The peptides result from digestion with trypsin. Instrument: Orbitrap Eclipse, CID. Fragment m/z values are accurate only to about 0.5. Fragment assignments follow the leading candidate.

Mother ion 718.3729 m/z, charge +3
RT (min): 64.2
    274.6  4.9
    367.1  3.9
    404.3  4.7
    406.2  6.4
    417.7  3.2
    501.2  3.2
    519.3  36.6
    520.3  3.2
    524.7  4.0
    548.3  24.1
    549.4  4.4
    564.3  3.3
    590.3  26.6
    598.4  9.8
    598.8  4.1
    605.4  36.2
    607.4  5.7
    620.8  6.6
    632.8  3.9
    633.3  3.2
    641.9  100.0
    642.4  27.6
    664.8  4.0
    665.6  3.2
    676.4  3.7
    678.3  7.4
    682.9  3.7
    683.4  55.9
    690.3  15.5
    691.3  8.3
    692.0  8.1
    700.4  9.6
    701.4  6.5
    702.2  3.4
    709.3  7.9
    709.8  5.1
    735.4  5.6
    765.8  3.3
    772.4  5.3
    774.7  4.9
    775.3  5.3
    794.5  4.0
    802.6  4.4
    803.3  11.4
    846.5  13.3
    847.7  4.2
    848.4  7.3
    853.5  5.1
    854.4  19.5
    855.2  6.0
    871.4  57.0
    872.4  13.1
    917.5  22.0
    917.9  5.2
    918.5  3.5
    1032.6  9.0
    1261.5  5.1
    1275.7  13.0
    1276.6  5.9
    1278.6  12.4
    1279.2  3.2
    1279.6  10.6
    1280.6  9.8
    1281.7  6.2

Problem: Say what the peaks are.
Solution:
y2	548.3
y2 isotope	549.4
y8++	598.4
y3	605.4
y9++	641.9
b6-H2O	683.4
b7	772.4
b15++	803.3
b8-H2O	853.5
b8-NH3	854.4
b8	871.4
b8 isotope	872.4

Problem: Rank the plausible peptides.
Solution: SLEENQAVSFDVTQGPK(tmtpro) [0.99]